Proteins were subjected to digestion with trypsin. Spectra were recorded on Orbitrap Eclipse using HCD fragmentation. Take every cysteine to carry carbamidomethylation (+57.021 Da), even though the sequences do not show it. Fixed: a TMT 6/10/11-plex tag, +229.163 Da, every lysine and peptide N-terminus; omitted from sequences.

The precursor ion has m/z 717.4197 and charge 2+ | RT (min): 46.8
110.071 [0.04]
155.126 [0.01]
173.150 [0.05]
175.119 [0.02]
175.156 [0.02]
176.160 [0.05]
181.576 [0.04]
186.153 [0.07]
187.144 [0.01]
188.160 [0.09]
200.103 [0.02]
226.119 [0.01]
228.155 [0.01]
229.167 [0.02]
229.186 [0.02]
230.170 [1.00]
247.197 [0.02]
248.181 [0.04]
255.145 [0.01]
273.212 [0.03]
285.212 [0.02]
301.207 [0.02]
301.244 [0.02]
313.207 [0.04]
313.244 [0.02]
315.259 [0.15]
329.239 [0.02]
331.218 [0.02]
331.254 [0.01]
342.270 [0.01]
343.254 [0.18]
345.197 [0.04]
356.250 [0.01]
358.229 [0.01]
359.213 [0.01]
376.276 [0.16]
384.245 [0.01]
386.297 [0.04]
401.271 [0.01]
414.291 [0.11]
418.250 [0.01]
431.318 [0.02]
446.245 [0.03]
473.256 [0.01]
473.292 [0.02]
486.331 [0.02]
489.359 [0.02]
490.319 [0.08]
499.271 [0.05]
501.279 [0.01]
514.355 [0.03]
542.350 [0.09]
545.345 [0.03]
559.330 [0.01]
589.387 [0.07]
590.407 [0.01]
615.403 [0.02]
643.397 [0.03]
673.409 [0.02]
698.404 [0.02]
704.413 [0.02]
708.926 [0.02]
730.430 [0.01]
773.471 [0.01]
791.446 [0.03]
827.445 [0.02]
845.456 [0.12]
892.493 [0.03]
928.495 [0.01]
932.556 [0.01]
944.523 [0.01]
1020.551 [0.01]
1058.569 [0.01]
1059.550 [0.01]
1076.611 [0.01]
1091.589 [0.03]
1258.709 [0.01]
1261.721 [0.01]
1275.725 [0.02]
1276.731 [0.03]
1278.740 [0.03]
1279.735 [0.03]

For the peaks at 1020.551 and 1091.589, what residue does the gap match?
The interval measures 71.038 and matches alanine (A), residue mass 71.037.

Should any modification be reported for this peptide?
No, none to report.

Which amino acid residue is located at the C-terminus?
Residue: lysine (K).

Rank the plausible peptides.
1) LAQTSDVNK [near certain, 99%]

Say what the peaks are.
[(376.276, "y1+"), (490.319, "y2+"), (589.387, "y3+"), (704.413, "y4+"), (791.446, "y5+"), (892.493, "y6+"), (1020.551, "y7+"), (1091.589, "y8+"), (343.254, "b1+"), (414.291, "b2+"), (542.350, "b3+"), (643.397, "b4+"), (730.430, "b5+"), (845.456, "b6+"), (944.523, "b7+"), (1058.569, "b8+"), (473.292, "y2-NH3+"), (827.445, "b6-H2O+"), (315.259, "a1+"), (386.297, "a2+"), (514.355, "a3+"), (615.403, "a4+"), (230.170, "whole tag")]

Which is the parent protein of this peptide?
Rho GTPase-activating protein 17 (Arhgap17, Q3UIA2), residues 385 to 393.

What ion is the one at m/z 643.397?
The ion b4+ accounts for m/z 643.397: the first 4 residues (LAQT), charge 1+.

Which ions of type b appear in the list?
b1, b2, b3, b4, b5, b6, b7 and b8.